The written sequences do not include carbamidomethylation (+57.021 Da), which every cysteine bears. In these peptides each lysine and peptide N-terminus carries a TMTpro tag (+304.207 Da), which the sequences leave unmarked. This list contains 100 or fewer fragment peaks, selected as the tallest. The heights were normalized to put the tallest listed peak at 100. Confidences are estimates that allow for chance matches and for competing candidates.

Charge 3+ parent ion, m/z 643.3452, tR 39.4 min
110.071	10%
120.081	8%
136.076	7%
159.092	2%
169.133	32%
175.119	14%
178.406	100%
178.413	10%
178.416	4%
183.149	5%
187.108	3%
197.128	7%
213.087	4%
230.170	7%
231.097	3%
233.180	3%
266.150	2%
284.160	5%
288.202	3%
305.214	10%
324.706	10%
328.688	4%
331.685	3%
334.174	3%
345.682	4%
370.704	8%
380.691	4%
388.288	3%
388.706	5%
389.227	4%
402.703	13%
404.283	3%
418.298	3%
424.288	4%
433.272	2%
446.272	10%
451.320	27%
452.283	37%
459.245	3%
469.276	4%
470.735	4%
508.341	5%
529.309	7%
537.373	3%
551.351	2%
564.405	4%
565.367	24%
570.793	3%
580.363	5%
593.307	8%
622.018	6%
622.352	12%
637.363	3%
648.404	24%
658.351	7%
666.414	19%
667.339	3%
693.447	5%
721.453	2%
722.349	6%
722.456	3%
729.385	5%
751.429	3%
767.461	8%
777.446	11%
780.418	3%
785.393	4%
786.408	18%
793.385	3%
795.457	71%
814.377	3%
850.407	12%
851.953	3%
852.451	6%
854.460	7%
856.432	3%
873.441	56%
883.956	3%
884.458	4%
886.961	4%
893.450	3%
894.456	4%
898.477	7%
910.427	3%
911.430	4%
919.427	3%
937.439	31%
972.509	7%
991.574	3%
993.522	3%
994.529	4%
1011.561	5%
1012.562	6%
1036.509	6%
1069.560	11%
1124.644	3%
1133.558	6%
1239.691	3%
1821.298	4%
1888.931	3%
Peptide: FITEPVSGAEM[Oxidation]GTLR
P(correct): 0.99
Mods: oxidation on M11
Theoretical neutral mass: 1927.0046 Da
Bonds covered: 13 of 14
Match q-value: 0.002
Protein match: Cingulin (CGN, Q9P2M7)
Location: 22-36
Organism: Homo sapiens
Order taken from the database: G12-T13
Peaks accounted for: 120.08 imm. F, 175.12 y1, 266.15 int PVS-H2O, 284.16 int PVS, 288.20 y2, 305.21 cleaved tag, 424.29 a1, 446.27 y4, 452.28 b1, 529.31 y5-CH4SO, 537.37 a2, 565.37 b2, 593.31 y5, 648.40 b3-H2O, 658.35 y6-CH4SO, 666.41 b3, 722.35 y6, 729.39 y7-CH4SO, 767.46 a4, 777.45 b4-H2O, 786.41 y8-CH4SO, 793.39 y7, 795.46 b4, 850.41 y8, 873.44 y9-CH4SO, 919.43 y9-H2O, 937.44 y9, 972.51 y10-CH4SO, 991.57 b6, 1036.51 y10, 1069.56 y11-CH4SO, 1133.56 y11

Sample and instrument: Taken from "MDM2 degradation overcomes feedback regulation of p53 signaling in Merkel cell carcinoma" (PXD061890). The material is from Homo sapiens. Proteins were subjected to digestion with trypsin. Which instrument and fragmentation? Orbitrap Fusion Lumos and HCD.